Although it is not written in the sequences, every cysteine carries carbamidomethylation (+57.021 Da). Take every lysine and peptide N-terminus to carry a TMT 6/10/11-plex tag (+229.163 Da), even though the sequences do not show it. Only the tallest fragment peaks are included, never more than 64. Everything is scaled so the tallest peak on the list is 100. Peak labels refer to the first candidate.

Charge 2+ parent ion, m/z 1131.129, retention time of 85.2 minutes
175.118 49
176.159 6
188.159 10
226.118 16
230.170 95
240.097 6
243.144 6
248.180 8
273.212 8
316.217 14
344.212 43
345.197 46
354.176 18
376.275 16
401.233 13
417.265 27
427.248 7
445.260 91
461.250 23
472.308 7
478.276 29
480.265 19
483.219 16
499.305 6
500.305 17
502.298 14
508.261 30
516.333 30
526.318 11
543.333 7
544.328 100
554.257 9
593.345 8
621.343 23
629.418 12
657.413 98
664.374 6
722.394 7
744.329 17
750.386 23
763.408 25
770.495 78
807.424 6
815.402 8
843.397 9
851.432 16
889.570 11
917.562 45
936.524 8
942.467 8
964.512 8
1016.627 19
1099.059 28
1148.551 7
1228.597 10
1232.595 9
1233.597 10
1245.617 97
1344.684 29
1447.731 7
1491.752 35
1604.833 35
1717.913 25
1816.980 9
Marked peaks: 175.118 [y1], 502.298 [y4], 763.408 [y6], 1148.551 [y9], 1245.617 [y10], 1344.684 [y11], 1491.752 [y12], 1604.833 [y13], 1717.913 [y14], 1816.980 [y15], 344.212 [b1], 445.260 [b2], 544.328 [b3], 657.413 [b4], 770.495 [b5], 917.562 [b6], 1016.627 [b7], 1228.597 [y10-17], 427.248 [b2-18], 526.318 [b3-18], 316.217 [a1], 417.265 [a2], 516.333 [a3], 629.418 [a4], 889.570 [a6], 226.118 [int(PQ)], 354.176 [int(PQQ)], 483.219 [int(PQQE)], 554.257 [int(PQQEA)], 744.329 [int(PQQEAW[Trp->Kynurenin])], 230.170 [whole tag]
Candidates, best first:
1) NTVILFVPQQEAW[Trp->Kynurenin]VVER	85%
PTMs: oxidation to kynurenine on W13
Molecular formula: C101[13C]4H166N25[15N]O29
Neutral mass: 2260.243 Da

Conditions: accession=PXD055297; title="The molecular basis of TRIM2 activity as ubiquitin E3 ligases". Species listed for the study: Homo sapiens and Mus musculus. Conditions of this sample: method: TMT isobaric labelling, high pH reversed-phase fractionation, nanoLC-MS/MS DDA; fraction: fraction 3. Digestion enzyme: trypsin. Method used for fragmentation: HCD.